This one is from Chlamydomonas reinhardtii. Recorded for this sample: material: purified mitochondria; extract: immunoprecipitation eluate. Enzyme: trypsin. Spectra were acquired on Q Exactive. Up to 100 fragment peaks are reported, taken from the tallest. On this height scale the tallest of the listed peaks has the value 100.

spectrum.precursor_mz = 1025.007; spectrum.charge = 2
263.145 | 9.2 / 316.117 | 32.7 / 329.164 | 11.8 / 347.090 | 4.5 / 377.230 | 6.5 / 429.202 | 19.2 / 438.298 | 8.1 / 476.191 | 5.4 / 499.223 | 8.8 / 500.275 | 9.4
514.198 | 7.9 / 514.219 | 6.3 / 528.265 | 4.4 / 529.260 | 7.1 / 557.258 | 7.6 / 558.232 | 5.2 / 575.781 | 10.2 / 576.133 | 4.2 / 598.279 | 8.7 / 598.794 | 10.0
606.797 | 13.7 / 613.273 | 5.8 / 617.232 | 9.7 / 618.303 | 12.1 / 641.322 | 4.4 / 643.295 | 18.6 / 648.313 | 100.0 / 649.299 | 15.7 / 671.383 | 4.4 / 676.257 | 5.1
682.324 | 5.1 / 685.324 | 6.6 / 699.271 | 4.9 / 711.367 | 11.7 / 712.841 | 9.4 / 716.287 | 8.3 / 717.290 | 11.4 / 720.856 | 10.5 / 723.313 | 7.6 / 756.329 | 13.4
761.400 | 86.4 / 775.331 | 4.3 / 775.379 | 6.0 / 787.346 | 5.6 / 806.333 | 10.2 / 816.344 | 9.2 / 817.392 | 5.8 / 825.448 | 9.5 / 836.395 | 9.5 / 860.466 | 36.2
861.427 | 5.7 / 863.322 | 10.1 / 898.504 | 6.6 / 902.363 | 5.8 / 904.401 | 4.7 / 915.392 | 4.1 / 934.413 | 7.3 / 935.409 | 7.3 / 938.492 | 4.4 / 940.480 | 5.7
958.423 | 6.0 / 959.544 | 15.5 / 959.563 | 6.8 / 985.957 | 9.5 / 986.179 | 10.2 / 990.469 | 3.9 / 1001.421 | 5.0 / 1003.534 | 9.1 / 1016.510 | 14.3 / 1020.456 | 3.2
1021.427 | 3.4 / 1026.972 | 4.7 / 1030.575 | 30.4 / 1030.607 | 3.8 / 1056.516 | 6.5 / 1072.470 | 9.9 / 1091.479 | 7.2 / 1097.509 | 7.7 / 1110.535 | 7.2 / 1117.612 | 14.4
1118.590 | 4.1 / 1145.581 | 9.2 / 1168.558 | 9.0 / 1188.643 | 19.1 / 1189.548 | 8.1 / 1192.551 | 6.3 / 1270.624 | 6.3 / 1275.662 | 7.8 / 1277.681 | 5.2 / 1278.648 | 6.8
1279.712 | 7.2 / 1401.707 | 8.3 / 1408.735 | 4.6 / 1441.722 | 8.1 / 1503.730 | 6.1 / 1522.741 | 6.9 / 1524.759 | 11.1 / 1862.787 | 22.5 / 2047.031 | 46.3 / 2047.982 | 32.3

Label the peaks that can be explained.
  316.117 b(3)
  429.202 b(4)
  500.275 a(5)
  528.265 b(5)
  643.295 b(6)
  648.313 y(6)
  756.329 b(7)-H2O
  761.400 y(7)
  860.466 y(8)
  959.544 y(9)
  1001.421 b(10)-H2O
  1016.510 precursor-NH3++
  1030.575 y(10)
  1072.470 b(11)-H2O
  1117.612 y(11)
  1188.643 y(12)
  1189.548 b(12)
  1275.662 y(13)
  1401.707 b(14)
  1503.730 y(15)-H2O

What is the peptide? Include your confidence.
EADLVDMSASAVVLPSGMTR (0.99)

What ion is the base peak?
The peak at m/z 648.313 is the ion y(6), which here means the last 6 residues (PSGMTR), charge 1+.

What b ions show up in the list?
b3, b4, b5, b6, b12 and b14.

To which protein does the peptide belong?
Uncharacterized protein (CHLRE_09g392579v5, A8J070), residues 149 to 168.

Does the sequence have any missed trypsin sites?
Zero missed sites.